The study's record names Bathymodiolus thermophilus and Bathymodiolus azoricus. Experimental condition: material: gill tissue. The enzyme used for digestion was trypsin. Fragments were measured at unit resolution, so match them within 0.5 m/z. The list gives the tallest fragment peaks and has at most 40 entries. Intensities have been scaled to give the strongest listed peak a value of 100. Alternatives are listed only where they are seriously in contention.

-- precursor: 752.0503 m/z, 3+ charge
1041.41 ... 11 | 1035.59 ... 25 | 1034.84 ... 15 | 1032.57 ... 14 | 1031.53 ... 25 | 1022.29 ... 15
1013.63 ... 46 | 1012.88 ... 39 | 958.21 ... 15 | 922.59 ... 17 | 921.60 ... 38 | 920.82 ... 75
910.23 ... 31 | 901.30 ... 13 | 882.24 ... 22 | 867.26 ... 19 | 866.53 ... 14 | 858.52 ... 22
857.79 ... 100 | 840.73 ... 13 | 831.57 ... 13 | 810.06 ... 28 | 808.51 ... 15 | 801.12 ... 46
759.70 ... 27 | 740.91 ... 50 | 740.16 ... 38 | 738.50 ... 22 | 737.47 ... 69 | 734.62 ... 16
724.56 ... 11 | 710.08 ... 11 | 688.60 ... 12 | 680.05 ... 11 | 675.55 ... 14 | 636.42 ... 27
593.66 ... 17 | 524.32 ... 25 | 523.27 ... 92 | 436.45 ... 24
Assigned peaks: 436.45 is y3 | 523.27 is y4 | 636.42 is y5 | 737.47 is y6 | 808.51 is y7 | 840.73 is y15 2+ | 688.60 is b6 | 1031.53 is b9 | 759.70 is b14 2+ | 810.06 is b15 2+ | 866.53 is b16 2+ | 910.23 is b17 2+ | 1013.63 is b9-H2O | 801.12 is b15-H2O 2+ | 857.79 is b16-H2O 2+ | 958.21 is b18-H2O 2+ | 524.32 is y4 isotope | 738.50 is y6 isotope | 1032.57 is b9 isotope
Top candidate: VLNFTLDDITAENATLSNFR - 90%
Molecular formula: C99H156N26O34
Calculated mass: 2253.1277 Da
Backbone bonds with an ion: 8 of 19
Observed mass: 2253.129 Da